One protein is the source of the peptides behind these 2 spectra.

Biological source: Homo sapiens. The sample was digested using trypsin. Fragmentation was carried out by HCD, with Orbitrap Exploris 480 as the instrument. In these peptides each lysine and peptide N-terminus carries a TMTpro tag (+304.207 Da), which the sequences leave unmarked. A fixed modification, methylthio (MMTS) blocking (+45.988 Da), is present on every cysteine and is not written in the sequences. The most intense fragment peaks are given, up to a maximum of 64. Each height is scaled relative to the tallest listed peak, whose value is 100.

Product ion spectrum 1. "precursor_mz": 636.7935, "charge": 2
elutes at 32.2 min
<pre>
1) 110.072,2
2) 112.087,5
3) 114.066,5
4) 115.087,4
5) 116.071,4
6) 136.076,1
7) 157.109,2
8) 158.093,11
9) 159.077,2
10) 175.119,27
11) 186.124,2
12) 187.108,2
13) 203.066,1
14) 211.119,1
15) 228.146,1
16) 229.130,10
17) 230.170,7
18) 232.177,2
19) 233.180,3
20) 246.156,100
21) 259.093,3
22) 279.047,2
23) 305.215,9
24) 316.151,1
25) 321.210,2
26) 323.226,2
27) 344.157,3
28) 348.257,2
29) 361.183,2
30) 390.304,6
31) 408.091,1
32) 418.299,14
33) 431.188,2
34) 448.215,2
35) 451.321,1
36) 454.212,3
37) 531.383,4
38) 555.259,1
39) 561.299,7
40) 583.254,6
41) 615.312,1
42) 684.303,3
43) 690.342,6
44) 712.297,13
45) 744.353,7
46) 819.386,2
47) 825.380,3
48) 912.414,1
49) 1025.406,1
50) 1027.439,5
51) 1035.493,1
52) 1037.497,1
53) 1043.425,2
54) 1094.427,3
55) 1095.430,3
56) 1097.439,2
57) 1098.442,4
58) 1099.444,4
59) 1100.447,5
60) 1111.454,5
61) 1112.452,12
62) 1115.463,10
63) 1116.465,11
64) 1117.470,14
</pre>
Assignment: CEELSDAR
Estimated confidence: very strong, 99%
Peak annotations: 112.087 (immonium R-NH3), 157.109 (y(1)-H2O), 158.093 (y(1)-NH3), 175.119 (y(1)), 203.066 (internal SD), 228.146 (y(2)-H2O), 229.130 (y(2)-NH3), 246.156 (y(2)), 259.093 (internal EE), 305.215 (intact tag), 316.151 (internal LSD), 344.157 (y(3)-NH3), 361.183 (y(3)), 431.188 (y(4)-NH3), 448.215 (y(4)), 454.212 (b(1)), 555.259 (a(2)), 561.299 (y(5)), 583.254 (b(2)), 684.303 (a(3)), 690.342 (y(6)), 712.297 (b(3)), 819.386 (y(7)), 825.380 (b(4)), 912.414 (b(5)), 1027.439 (b(6))

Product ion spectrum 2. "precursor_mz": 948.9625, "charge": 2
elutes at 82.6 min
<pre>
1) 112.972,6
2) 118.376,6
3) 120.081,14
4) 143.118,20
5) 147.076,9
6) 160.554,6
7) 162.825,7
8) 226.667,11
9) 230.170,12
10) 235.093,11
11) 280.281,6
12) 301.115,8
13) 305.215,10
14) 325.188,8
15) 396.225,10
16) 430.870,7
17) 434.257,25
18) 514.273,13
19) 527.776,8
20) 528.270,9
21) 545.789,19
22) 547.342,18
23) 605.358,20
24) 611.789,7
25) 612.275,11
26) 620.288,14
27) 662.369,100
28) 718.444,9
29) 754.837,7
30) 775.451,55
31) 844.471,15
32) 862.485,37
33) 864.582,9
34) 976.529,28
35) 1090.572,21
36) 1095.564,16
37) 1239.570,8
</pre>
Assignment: ELDLSNNCLGDAGIL
Estimated confidence: very strong, 99%
Peak annotations: 301.115 (internal GDAG), 305.215 (intact tag), 434.257 (b(1)), 547.342 (b(2)), 662.369 (b(3)), 775.451 (b(4)), 844.471 (b(5)-H2O), 862.485 (b(5)), 976.529 (b(6)), 1090.572 (b(7)), 1239.570 (b(8))

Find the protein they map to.
Ribonuclease inhibitor (RNH1, P13489).

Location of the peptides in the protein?
CEELSDAR (12-19), ELDLSNNCLGDAGIL (402-416).

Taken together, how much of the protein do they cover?
Sequence coverage: 23/461 residues, 5%.